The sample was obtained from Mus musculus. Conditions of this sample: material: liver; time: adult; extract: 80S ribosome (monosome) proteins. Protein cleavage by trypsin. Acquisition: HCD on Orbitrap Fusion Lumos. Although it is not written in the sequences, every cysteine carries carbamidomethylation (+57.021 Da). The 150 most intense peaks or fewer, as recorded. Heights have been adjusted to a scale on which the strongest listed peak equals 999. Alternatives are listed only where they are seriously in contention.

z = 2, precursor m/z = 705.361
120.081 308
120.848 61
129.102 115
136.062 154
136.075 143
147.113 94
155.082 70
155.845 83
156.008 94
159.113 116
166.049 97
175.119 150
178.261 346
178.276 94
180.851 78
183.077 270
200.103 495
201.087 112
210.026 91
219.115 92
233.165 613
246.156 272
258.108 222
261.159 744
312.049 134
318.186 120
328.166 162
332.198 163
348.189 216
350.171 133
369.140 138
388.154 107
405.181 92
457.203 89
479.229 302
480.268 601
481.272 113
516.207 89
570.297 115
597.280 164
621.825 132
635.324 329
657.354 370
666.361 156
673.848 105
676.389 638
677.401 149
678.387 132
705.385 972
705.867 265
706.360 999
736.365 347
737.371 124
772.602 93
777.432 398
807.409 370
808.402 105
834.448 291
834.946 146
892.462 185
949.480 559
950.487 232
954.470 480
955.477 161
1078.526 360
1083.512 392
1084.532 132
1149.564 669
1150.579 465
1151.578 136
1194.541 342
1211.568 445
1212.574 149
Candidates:
* LFAEGDTPVPHAR	0.99
Elemental formula: C63H96N18O19; Calculated monoisotopic mass: 1408.7099 Da; Matched intensity: 34%; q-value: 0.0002; Observed mass: 1408.707 Da
Peaks accounted for: 120.081 = immonium F; 175.119 = y1; 233.165 = a2; 246.156 = y2; 258.108 = int AEG; 261.159 = b2; 332.198 = b3; 480.268 = y4; 481.272 = y4 13C; 676.389 = y6; 777.432 = y7; 892.462 = y8; 949.480 = y9; 950.487 = y9 13C; 1078.526 = y10; 1149.564 = y11
Looks chimeric with: AQQEFATGVMSNK (2+, m/z 705.83): 147.113 = y1; 200.103 = b2; 348.189 = y3; 457.203 = b4; 479.229 = y4; 736.365 = y7; 954.470 = y9; 1083.512 = y10; 1211.568 = y11